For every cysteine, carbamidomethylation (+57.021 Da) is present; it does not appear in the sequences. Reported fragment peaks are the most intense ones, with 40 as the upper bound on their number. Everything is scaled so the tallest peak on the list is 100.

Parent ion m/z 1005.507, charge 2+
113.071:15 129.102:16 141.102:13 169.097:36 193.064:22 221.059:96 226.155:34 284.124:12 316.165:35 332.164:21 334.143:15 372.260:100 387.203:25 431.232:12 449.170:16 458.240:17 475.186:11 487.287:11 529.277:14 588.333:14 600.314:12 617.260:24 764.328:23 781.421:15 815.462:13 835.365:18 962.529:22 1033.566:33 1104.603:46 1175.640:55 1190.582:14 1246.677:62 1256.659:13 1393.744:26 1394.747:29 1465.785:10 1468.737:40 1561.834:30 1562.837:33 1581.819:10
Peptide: GM[Dioxidation]LDPAFAAAAFNLTDPKK
Reliability: highly likely
Mods: dioxidation on M2; Chemical formula: C90H140N22O28S; Monoisotopic mass: 2008.9928 Da; Bond coverage: 13 of 18; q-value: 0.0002; Observed mass: 2008.999 Da
Peak labels: 129.102 y1-18, 141.102 int PA-28, 169.097 int PA, 193.064 a2, 221.059 b2, 226.155 int PK, 284.124 int DPA, 316.165 int PAF, 334.143 b3, 372.260 y3, 387.203 int PAFA, 449.170 b4, 458.240 int PAFAA, 487.287 y4, 529.277 int PAFAAA, 588.333 y5, 617.260 b6, 764.328 b7, 781.421 y15(2+), 815.462 y7, 835.365 b8, 962.529 y8, 1033.566 y9, 1104.603 y10, 1175.640 y11, 1246.677 y12, 1393.744 y13, 1394.747 y13+i, 1561.834 y15, 1562.837 y15+i

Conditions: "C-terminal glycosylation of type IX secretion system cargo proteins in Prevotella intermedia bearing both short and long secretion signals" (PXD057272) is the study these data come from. Source organism: Prevotella intermedia ATCC 25611 = DSM 20706. Sample conditions: strain: ATCC 25611; medium: brain-heart infusion and tryptic soy broth with hemin, vitamin K and cysteine; time: 24 h growth. Cleaved with trypsin. These spectra were measured on Orbitrap Fusion Lumos.